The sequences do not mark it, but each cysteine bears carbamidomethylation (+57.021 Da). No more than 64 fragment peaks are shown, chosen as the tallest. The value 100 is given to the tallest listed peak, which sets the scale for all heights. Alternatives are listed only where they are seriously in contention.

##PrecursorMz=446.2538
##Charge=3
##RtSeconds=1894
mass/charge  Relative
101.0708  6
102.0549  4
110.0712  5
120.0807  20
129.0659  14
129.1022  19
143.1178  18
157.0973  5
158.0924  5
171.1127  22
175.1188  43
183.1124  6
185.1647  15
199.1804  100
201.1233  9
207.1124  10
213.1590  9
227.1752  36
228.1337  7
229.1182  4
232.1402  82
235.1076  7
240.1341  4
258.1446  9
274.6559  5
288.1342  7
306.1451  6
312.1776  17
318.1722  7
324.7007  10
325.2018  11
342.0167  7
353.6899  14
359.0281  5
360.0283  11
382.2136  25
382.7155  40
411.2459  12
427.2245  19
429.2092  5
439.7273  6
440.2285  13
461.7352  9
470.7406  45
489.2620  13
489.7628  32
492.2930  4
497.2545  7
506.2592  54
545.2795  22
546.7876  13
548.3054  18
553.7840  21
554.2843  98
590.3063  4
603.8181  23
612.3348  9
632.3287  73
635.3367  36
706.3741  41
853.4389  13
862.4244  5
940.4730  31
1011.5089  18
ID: IIVASFASHVHR 99%
PTMs: none
Formula: C61H97N19O15
Mass error: -1.2 ppm
Bond coverage: 11 of 11
Order not shown by the fragments: none
Fragment ions: 110.07 immonium H, 120.08 immonium F, 143.12 int VA-CO, 158.09 y1-NH3, 171.11 int VA, 175.12 y1, 185.16 int IV-CO, 199.18 a2, 207.11 int SF-CO, 213.16 int IV, 227.18 b2, 235.11 int SF, 240.13 int VAS-H2O, 258.14 int VAS, 274.66 y4 2+, 288.13 int ASF-H2O, 306.15 int ASF, 312.18 y2, 318.17 y5 2+, 353.69 y6 2+, 411.25 y3, 427.22 y7 2+, 461.74 y8-H2O 2+, 470.74 y8 2+, 497.25 y9-H2O 2+, 506.26 y9 2+, 546.79 y10-H2O 2+, 548.31 y4, 603.82 y11-NH3 2+, 612.33 y11 2+, 635.34 y5, 706.37 y6, 853.44 y7, 940.47 y8, 1011.51 y9

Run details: The digesting enzyme was trypsin. The instrument was Orbitrap Exploris 480, and the fragmentation method was HCD.